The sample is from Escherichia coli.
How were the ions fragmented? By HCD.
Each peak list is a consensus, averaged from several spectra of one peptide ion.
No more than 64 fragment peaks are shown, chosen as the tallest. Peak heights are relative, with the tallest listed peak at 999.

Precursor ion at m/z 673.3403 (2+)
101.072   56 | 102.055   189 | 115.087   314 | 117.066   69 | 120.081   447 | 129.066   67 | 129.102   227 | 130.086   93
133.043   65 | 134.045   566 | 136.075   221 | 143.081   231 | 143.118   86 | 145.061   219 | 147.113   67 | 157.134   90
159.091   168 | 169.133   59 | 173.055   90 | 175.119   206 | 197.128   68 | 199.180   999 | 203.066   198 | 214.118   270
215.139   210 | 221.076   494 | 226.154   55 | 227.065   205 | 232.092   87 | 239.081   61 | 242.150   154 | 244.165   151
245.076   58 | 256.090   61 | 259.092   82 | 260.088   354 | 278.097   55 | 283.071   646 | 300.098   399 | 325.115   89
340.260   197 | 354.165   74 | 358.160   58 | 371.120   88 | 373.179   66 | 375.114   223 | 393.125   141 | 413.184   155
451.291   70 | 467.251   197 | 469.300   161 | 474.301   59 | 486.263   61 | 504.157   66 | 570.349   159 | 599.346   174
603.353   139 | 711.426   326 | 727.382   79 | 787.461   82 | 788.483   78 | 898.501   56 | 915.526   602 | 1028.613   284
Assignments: 134.045 is y(1) +D | 221.076 is y(2) +S | 278.097 is y(3) +G | 393.125 is y(4) +D | 340.260 is b(3) +LII | 469.300 is b(4) +E | 711.426 is b(6) +EL | 203.066 is y(2)-18 | 260.088 is y(3)-18 | 375.114 is y(4)-18 | 504.157 is y(5)-18 | 451.291 is b(4)-18 | 199.180 is a(2) | 358.160 is internal LED | 102.055 is immonium E
Top hit: LIIEELLEDGSD [almost certain]
Chemical formula: C58H96N12O24
Theoretical neutral mass: 1344.6660 Da
Bond coverage: 7 of 11
Protein's organism: Escherichia coli
Order not shown by the fragments: E5-L6, L7-E8